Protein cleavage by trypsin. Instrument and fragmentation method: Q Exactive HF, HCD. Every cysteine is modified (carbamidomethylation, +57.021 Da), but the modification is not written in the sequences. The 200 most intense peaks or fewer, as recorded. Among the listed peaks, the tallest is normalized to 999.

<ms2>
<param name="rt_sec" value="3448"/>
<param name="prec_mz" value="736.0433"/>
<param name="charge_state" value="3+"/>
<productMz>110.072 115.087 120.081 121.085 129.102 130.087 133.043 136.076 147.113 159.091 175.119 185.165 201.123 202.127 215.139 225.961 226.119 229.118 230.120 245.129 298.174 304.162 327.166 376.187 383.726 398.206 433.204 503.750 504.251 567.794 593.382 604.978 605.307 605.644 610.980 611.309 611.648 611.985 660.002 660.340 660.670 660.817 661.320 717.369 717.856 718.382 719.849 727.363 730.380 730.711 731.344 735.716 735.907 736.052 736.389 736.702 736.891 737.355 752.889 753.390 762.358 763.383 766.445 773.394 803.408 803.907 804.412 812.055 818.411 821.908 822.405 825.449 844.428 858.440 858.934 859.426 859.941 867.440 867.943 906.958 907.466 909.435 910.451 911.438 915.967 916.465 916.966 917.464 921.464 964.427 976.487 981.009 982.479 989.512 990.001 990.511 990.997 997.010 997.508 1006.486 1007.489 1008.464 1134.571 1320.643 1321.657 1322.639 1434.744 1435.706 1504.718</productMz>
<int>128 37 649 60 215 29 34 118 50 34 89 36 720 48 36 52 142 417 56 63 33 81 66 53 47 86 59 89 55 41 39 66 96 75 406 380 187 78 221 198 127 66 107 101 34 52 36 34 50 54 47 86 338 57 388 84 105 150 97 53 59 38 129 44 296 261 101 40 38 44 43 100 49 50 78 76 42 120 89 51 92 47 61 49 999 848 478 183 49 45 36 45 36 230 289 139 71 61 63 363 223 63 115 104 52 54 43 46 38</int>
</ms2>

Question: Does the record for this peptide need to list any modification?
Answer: No modifications to list.

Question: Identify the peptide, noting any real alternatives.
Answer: DIFPQTALGEKPFTIDEER (prob. 99%)

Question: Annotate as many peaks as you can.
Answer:
mz,ion
915.967,y16 2+
916.465,y16 2+ isotope
201.123,a2
120.081,imm. F
916.966,y16 2+ 2nd isotope
229.118,b2
610.980,y16 3+
1006.486,y8
803.408,y14 2+
803.907,y14 2+ isotope
989.512,y17 2+
1007.489,y8 isotope
660.002,y17 3+
660.340,y17 3+ isotope
917.464,y16 2+ 3rd isotope
226.119,PQ internal
660.670,y17 3+ 2nd isotope
867.440,y15 2+
1134.571,y9
661.320,y5
1320.643,y11
804.412,y14 2+ 2nd isotope
717.369,y12 2+
752.889,y13 2+
907.466,y16-H2O 2+ isotope
503.750,y8 2+
175.119,y1
867.943,y15 2+ isotope
398.206,PQTA internal
304.162,y2
858.934,y15-NH3 2+
327.166,PQT internal
660.817,y11 2+
245.129,FP internal
121.085,imm. F isotope
433.204,y3
762.358,y6
230.120,b2 isotope
504.251,y8 2+ isotope
753.390,y13 2+ isotope
376.187,b3
1321.657,y11 isotope
906.958,y16-H2O 2+
858.440,y15-H2O 2+
202.127,a2 isotope
909.435,y7
773.394,b7
567.794,y9 2+
215.139,TI internal